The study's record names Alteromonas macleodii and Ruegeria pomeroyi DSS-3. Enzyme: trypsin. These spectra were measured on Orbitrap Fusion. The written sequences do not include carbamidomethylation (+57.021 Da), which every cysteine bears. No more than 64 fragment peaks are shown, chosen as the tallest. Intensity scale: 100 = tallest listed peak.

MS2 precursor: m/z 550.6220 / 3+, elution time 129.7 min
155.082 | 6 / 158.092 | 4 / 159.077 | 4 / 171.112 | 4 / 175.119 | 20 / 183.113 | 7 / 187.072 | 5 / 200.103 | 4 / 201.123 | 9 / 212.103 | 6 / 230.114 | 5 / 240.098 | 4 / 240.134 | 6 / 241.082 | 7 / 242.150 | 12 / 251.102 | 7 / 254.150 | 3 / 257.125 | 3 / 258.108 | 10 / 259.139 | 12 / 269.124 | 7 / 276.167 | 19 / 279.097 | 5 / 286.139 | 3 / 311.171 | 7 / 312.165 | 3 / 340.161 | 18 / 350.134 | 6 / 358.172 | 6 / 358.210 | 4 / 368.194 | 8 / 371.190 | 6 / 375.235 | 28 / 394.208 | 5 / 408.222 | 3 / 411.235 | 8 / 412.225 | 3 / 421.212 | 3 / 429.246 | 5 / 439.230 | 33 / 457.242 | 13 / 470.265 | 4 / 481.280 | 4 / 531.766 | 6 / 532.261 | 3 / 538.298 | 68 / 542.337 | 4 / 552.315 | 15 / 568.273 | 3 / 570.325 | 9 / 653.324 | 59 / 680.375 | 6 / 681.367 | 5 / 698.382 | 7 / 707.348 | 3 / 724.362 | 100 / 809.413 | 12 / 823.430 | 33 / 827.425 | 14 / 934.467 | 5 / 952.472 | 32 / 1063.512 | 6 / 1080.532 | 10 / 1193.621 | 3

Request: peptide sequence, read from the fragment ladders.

Precursor m/z 550.6220, charge 3+, neutral mass 1648.844 Da.

y-ion series, C-terminus onward, starting at 19.018 (water plus a proton):
y1 175.119: +156.101 = R
y2 276.167: +101.048 = T
y3 375.235: +99.068 = V
y4 538.298: +163.063 = Y
y5 653.324: +115.026 = D
y6 724.362: +71.038 = A
y7 823.430: +99.068 = V
y8 952.472: +129.042 = E
y9 1080.532: +128.060 = Q
y10 1193.621: +113.089 = L/I
Taking the last y ion from MH+ leaves 456.23 = a gap of unknown composition

b series, N-terminal residue first, counted from a proton (1.007):
b? 200.103: +199.096 = a gap consistent with A + Q
b? 257.125: +57.022 = G
b? 358.172: +101.047 = T
b? 457.242: +99.070 = V
b? 570.325: +113.083 = L/I
b? 698.382: +128.057 = Q
b? 827.425: +129.043 = E

Combined: [199.096 Da]GTVLQEVADYVTR. These steps give only the mass of each gap. Mass does not tell L from I, so L stands for either.

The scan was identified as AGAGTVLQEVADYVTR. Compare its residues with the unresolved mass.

- AGA: calculated 199.096, observed 199.096
Total: 1648.842 Da calculated, 1648.844 Da from the precursor.

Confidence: 0.99
Identified fragments: y6 = 724.362, y4 = 538.298, y5 = 653.324, b6-H2O = 439.230, y7 = 823.430, y8 = 952.472, y3 = 375.235, y1 = 175.119, y2 = 276.167, b5-H2O = 340.161, b7-H2O = 552.315, b9 = 827.425, b6 = 457.242, internal LQ = 242.150, b9-H2O = 809.413, y2-NH3 = 259.139, internal QE = 258.108, y9 = 1080.532, b7 = 570.325, internal TV = 201.123, internal TV-H2O = 183.113, b8 = 698.382, internal DY-CO = 251.102, internal LQE = 371.190, internal AGT-H2O = 212.103, b5 = 358.172, b8-H2O = 680.375, y9-H2O^2 = 531.766, y9-NH3 = 1063.512, internal ADY = 350.134, y8-H2O = 934.467, a6 = 429.246, internal AGT = 230.114, internal DY = 279.097, internal AD = 187.072, b3 = 200.103, internal GT = 159.077, internal QE-H2O = 240.098, internal VA = 171.112, y3-NH3 = 358.210, y1-NH3 = 158.092, b4 = 257.125, y10 = 1193.621, internal VAD = 286.139, y9-NH3^2 = 532.261